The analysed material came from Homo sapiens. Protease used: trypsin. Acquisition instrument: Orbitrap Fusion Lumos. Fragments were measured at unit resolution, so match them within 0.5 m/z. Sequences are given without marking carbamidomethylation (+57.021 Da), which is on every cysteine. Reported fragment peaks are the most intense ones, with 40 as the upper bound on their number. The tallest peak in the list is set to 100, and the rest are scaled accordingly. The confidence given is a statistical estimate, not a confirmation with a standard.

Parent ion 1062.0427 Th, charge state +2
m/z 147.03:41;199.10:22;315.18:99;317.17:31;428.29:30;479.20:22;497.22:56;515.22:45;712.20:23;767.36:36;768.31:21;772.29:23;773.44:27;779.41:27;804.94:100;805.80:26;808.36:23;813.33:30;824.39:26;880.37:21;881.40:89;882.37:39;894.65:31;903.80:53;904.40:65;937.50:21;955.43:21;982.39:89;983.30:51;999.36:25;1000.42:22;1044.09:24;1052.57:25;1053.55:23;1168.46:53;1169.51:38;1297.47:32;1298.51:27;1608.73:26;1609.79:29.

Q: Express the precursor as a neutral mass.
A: In daltons, 2122.071, from (m/z − 1.00728) × 2.

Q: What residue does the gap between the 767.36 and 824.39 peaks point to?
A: The difference is 57.03, which corresponds to glycine (G), residue mass 57.02.

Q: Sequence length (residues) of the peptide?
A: 22 residues in total.

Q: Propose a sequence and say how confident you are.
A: ATGSPTPTLEWTGGPGGQLPAK (very strong, 99%)

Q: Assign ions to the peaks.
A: y1+ = 147.03; y3+ = 315.18; b4+ = 317.17; y4+ = 428.29; b6-H2O+ = 497.22; b6+ = 515.22; y8+ = 767.36; y8+ M+1 = 768.31; y16++ = 804.94; b9-H2O+ = 808.36; y9+ = 824.39; y10+ = 881.40; y10+ M+1 = 882.37; y18++ = 904.40; b10-H2O+ = 937.50; b10+ = 955.43; y11+ = 982.39; y11+ M+1 = 983.30; y12+ = 1168.46; y12+ M+1 = 1169.51; y13+ = 1297.47; y13+ M+1 = 1298.51; y16+ = 1608.73; y16+ M+1 = 1609.79

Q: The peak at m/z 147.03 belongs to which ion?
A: m/z: 147.03 | Ion: y1+ | Description: the last residue (K), charge 1+

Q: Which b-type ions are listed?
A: b4, b6 and b10.